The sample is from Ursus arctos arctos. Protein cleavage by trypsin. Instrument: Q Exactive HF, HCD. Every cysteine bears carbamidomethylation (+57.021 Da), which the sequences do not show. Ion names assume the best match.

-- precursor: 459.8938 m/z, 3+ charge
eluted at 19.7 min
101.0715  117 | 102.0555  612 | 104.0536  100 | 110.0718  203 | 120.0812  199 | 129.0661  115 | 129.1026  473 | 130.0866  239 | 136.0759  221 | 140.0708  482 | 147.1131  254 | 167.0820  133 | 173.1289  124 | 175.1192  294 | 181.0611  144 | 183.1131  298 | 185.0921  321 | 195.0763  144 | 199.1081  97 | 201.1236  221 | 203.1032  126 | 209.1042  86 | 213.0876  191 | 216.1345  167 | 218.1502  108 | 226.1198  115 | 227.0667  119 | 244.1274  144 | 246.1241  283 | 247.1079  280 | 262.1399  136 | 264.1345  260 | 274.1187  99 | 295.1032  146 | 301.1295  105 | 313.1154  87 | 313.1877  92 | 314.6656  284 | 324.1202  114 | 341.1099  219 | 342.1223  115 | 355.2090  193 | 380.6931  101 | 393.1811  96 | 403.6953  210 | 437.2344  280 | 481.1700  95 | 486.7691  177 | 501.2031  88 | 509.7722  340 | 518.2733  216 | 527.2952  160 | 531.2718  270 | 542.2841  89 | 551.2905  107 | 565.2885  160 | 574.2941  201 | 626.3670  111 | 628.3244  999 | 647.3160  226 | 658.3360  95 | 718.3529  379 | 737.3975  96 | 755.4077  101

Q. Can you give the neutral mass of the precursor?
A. Computed: 1376.660 Da. Method: (m/z − 1.00728) × 3.

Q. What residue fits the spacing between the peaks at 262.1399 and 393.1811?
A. The two peaks differ by 131.0412; this matches methionine (M), residue mass 131.0405.

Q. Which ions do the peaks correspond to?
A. y1+ +K at 147.1131, y2+ +S(fo) at 262.1399, y3+ +M at 393.1811, y6++ +RQE at 403.6953, y8++ +VL at 509.7722, y9++ +E at 574.2941, y1-H2O+ at 129.1026, y1-NH3+ at 130.0866, y2-H2O+ at 244.1274, y9-H2O++ at 565.2885, b2-H2O+ at 213.0876, a1+ at 102.0555, a2+ at 203.1032, internal-LRQE at 527.2952, imm. Q at 101.0715, imm. M at 104.0536

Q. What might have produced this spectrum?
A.
#1 ETEVLRQEMS(fo)K [90%]

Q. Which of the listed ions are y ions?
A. y1, y2, y3, y6, y8 and y9.